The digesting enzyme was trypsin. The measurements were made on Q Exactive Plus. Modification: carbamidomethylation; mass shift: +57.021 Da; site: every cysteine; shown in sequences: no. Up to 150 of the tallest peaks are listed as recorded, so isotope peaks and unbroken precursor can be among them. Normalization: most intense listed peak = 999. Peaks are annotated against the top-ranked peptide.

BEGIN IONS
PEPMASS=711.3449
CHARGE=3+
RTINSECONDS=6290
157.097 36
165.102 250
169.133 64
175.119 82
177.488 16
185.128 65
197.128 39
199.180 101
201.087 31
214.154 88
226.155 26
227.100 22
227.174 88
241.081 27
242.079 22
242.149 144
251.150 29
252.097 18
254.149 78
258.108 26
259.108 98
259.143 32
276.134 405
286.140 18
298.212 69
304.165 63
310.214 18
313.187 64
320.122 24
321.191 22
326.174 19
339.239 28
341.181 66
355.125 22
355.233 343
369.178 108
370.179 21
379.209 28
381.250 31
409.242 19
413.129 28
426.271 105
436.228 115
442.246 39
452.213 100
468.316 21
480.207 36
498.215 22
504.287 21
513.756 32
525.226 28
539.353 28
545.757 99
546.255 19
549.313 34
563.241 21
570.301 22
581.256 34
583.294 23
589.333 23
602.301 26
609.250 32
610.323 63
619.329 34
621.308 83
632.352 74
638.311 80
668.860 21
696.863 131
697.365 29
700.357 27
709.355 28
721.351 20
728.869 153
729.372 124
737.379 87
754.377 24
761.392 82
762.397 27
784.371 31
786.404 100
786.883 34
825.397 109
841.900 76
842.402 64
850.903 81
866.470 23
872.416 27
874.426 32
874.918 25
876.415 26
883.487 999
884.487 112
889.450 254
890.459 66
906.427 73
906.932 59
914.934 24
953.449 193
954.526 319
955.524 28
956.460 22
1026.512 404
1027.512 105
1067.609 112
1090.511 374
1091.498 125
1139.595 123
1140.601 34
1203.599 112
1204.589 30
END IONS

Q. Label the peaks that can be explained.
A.
m/z 157.097: b2
m/z 175.119: y1
m/z 254.149: internal GPV
m/z 304.165: b3
m/z 310.214: internal PVI
m/z 369.178: internal DGPV
m/z 370.179: internal DGPV isotope
m/z 379.209: y3
m/z 436.228: y4
m/z 513.756: y9-64^2+
m/z 545.757: y9^2+
m/z 546.255: y9^2+ isotope
m/z 549.313: y5
m/z 570.301: y10-64^2+
m/z 602.301: y10^2+
m/z 632.352: y6-64
m/z 700.357: y12^2+
m/z 728.869: y13^2+
m/z 729.372: y13^2+ isotope
m/z 761.392: y7-64
m/z 762.397: y7-64 isotope
m/z 825.397: y7
m/z 841.900: y15-18^2+
m/z 842.402: y15-18^2+ isotope
m/z 850.903: y15^2+
m/z 889.450: y8-64
m/z 890.459: y8-64 isotope
m/z 906.427: y16-17^2+
m/z 906.932: y16-17^2+ isotope
m/z 914.934: y16^2+
m/z 953.449: y8
m/z 1026.512: y9-64
m/z 1027.512: y9-64 isotope
m/z 1090.511: y9
m/z 1139.595: y10-64
m/z 1140.601: y10-64 isotope
m/z 1203.599: y10

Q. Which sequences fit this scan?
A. GVFQEDGPVIHQEM(ox)IGGFR (near certain, 99%)

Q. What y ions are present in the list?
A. y1, y3, y4, y5, y7, y8, y9, y10, y12, y13, y15 and y16.

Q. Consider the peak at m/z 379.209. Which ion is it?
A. For m/z 379.209, the assignment is y3: the last 3 residues (GFR), charge 1+.